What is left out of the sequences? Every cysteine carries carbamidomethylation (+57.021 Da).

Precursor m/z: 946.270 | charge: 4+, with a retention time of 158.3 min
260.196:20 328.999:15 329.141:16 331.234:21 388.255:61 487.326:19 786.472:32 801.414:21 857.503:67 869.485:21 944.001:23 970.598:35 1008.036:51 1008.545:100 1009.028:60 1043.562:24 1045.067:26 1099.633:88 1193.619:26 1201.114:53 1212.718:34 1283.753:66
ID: LILHELVTATPHLGASTMEAQEGVAIEIAEAVVGALK (prob. 90%)
Mods: none | Calculated mass: 3781.0336 Da | Protein: D-3-phosphoglycerate dehydrogenase (LOC100819264, I1LEI9) | Location: 319-355 | Taxon: Glycine max
Annotated peaks:
260.196 20 y2
328.999 15 unknown
329.141 16 unknown
331.234 21 y3
388.255 61 y4
487.326 19 y5
786.472 32 y8
801.414 21 unknown
857.503 67 y9
869.485 21 unknown
944.001 23 unknown
970.598 35 y10
1008.036 51 b19++
1008.545 100 b19++ isotope
1009.028 60 unknown
1043.562 24 b20++
1045.067 26 unknown
1099.633 88 y11
1193.619 26 unknown
1201.114 53 unknown
1212.718 34 y12
1283.753 66 y13

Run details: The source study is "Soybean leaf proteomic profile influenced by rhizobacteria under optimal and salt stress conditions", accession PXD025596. The sample comes from Glycine max. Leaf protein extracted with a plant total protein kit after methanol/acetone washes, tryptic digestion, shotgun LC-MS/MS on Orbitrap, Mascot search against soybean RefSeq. The sample: material: leaf; setting: growth chamber, vermiculite; time: 28 days after planting. Protease: trypsin. The instrument in this experiment was Q Exactive HF.